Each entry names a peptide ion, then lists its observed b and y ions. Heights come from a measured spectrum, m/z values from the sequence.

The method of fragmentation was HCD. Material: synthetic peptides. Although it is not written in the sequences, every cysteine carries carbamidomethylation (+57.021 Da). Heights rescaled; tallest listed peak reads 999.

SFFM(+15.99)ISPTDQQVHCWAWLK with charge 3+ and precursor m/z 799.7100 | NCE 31
147.113=200 y1
235.108=390 b2
260.197=170 y2
382.176=340 b3
446.276=110 y3
517.313=130 y4
529.212=320 b4
614.308=100 y9++
642.296=50 b5
703.393=40 y5
735.851=30 y11++
786.375=40 y12++
834.901=899 y13++
863.423=140 y6
878.417=999 y14++
934.959=360 y15++
1000.482=260 y7
1008.477=90 y16++
1082.011=80 y17++
1099.551=150 y8
1227.609=40 y9
1355.668=40 y10

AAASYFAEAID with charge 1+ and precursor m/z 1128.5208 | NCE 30
143.081=305 b2
214.119=339 b3
247.129=220 y2
301.151=406 b4
464.214=694 b5
611.282=982 b6
682.320=830 b7
811.362=999 b8
882.399=542 b9

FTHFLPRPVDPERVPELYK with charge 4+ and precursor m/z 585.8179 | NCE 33
147.113=290 y1
249.123=50 b2
310.176=140 y2
386.182=130 b3
423.260=60 y3
450.248=20 b7++
452.766=30 y7++
533.251=60 b4
552.303=20 y4
565.646=40 y14+++
565.814=999 y9++
603.340=70 y15+++
605.822=180 b10++
640.004=60 b16+++
646.335=50 b5
649.356=100 y5
652.363=230 y16+++
677.699=50 b17+++
698.049=280 y17+++
721.388=60 y12++
731.732=70 y18+++
732.053=140 b18+++
748.424=20 y6
847.965=20 y14++
904.507=40 y15++
959.502=60 b16++
978.041=50 y16++
1130.620=20 y9

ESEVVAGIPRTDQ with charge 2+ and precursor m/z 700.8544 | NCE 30
147.076=70 y1
217.082=80 b2
346.124=440 b3
445.193=280 b4
519.252=20 y4
544.261=80 b5
615.298=30 b6
616.305=719 y5
672.320=40 b7
729.389=110 y6
785.404=20 b8
786.410=749 y7
857.448=999 y8
956.516=649 y9
1055.584=110 y10
1184.627=30 y11
1254.632=10 b12

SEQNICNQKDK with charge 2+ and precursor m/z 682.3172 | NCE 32
147.113=270 y1
217.082=539 b2
262.140=350 y2
345.140=210 b3
390.235=140 y3
459.183=290 b4
510.251=90 y8++
518.293=90 y4
572.267=190 b5
574.280=320 y9++
632.336=210 y5
638.801=80 y10++
792.367=999 y6
905.451=400 y7
1019.494=569 y8
1147.552=140 y9
1217.521=70 b10

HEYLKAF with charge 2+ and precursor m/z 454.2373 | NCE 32
166.086=949 y1
237.123=470 y2
267.109=999 b2
365.218=250 y3
371.698=679 b6++
430.172=879 b3
478.302=50 y4
543.256=709 b4
641.366=70 y5
671.351=150 b5
742.388=60 b6
770.408=70 y6

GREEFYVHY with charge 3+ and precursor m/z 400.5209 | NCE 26
182.081=40 y1
209.608=10 y3++
214.130=90 b2
236.611=30 b4++
291.140=160 y4++
310.145=40 b5++
319.140=729 y2
343.172=170 b3
364.674=40 y5++
418.208=559 y3
472.215=999 b4
581.272=649 y4
619.283=420 b5
728.340=80 y5
782.347=20 b6

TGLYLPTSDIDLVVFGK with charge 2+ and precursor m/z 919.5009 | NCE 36
147.113=40 y1
159.076=150 b2
204.134=160 y2
272.160=999 b3
351.203=260 y3
435.224=190 b4
450.271=200 y4
503.284=70 y9++
548.308=40 b5
549.340=110 y5
645.851=20 y12++
662.424=90 y6
777.451=60 y7
890.535=30 y8
1005.562=20 y9
1092.594=40 y10
1193.641=30 y11
1290.694=130 y12
1403.778=10 y13

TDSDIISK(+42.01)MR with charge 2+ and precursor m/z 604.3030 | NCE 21
175.119=70 y1
217.082=300 b2
304.114=70 b3
306.159=130 y2
395.236=20 y6++
419.141=300 b4
476.265=150 y3
496.266=90 y8++
532.225=460 b5
563.297=809 y4
645.309=230 b6
676.381=999 y5
732.341=40 b7
789.465=190 y6
902.447=40 b8
904.492=140 y7
991.524=380 y8
1033.487=30 b9
1106.551=20 y9

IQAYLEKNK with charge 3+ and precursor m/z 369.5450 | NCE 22
147.113=39 y1
242.150=208 b2
261.156=78 y2
313.187=52 b3
316.192=78 y5++
389.251=91 y3
397.724=156 y6++
433.243=999 y7++
476.250=39 b4
497.272=558 y8++
518.293=104 y4
631.377=130 y5
794.441=52 y6
865.478=13 y7